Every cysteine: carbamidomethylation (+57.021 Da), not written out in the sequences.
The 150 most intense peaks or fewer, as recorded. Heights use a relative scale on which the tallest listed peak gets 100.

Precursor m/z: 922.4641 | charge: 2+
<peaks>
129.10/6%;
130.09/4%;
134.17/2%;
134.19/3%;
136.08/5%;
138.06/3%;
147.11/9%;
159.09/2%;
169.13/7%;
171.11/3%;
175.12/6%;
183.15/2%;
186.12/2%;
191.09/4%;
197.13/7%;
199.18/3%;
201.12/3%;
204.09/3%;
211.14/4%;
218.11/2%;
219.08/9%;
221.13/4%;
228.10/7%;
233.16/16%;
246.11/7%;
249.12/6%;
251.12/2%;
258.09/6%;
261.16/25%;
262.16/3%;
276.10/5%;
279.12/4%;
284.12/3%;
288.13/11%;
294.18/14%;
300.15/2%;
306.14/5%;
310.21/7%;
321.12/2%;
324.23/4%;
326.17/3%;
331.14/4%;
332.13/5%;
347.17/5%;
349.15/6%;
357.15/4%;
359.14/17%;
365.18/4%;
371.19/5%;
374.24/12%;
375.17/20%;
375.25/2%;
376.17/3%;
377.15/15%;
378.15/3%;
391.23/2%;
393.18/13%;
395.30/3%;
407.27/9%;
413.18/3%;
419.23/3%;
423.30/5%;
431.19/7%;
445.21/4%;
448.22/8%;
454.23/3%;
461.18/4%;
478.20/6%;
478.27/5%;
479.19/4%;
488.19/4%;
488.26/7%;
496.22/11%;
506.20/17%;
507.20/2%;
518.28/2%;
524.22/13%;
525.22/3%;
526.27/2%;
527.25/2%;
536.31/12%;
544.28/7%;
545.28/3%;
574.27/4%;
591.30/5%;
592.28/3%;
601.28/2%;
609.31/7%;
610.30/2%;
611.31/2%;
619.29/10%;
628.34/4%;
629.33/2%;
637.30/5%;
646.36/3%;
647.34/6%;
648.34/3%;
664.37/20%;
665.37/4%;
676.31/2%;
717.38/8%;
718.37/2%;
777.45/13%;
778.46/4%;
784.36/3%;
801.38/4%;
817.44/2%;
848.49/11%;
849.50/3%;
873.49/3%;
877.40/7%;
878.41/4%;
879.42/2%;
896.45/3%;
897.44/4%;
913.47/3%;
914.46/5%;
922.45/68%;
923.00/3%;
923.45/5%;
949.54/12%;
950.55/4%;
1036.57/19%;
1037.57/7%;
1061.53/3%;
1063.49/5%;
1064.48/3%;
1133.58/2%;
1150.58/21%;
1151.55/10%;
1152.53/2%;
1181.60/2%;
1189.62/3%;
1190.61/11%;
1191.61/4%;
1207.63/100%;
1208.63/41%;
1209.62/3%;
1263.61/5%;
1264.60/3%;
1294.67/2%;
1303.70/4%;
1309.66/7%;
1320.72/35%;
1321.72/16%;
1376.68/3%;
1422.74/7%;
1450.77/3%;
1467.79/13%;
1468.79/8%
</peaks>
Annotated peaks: 147.11: y1 +K; 294.18: y2 +F; 407.27: y3 +L; 536.31: y4 +E; 664.37: y5 +Q; 777.45: y6 +I; 848.49: y7 +A; 949.54: y8 +T; 1036.57: y9 +S; 1207.63: y11 +GN; 1320.72: y12 +I; 1467.79: y13 +F; 219.08: b2 +MS; 276.10: b3 +G; 377.15: b4 +T; 524.22: b5 +F; 637.30: b6 +I; 129.10: y1-H2O; 130.09: y1-NH3; 646.36: y5-H2O; 647.34: y5-NH3; 1133.58: y10-NH3; 1189.62: y11-H2O; 1190.61: y11-NH3; 1303.70: y12-NH3; 1450.77: y13-NH3; 359.14: b4-H2O; 619.29: b6-H2O; 676.31: b7-H2O; 191.09: a2; 349.15: a4; 496.22: a5; 609.31: a6; 913.47: parent-H2O 2+; 171.11: int. IG; 221.13: int. TF-CO; 228.10: int. SGT-H2O; 233.16: int. FI-CO; 246.11: int. SGT; 249.12: int. TF; 261.16: int. FI; 288.13: int. GTF-H2O; 306.14: int. GTF; 371.19: int. IQE; 393.18: int. SGTF; 419.23: int. GTFI; 262.16: int. FI isotope; 378.15: b4 isotope; 525.22: b5 isotope; 665.37: y5 isotope; 778.46: y6 isotope; 849.50: y7 isotope; 950.55: y8 isotope; 1037.57: y9 isotope; 1191.61: y11-NH3 isotope; 1208.63: y11 isotope; 1321.72: y12 isotope; 1468.79: y13 isotope
Interpretation: MSGTFIGNSTAIQELFK - secure, 99%
Mods: none
Elemental formula: C82H130N20O26S
Calculated monoisotopic mass: 1842.9186 Da
Error: -2.7 ppm
Bond coverage: 14 of 16
Protein match: Tubulin beta chain (PSYICH_LOCUS1766, A0A9P0CFZ7)
Residues: 363-379
Residues the ladder does not order: M1-S2, G7-N8

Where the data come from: The sample was obtained from Psylliodes chrysocephalus. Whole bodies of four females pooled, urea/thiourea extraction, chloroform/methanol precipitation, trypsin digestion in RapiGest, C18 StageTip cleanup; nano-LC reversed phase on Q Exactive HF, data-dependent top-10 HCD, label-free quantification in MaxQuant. Recorded for this sample: material: whole body, adult females (pool of 4). Digestion: trypsin. The technique used to fragment the peptides was HCD.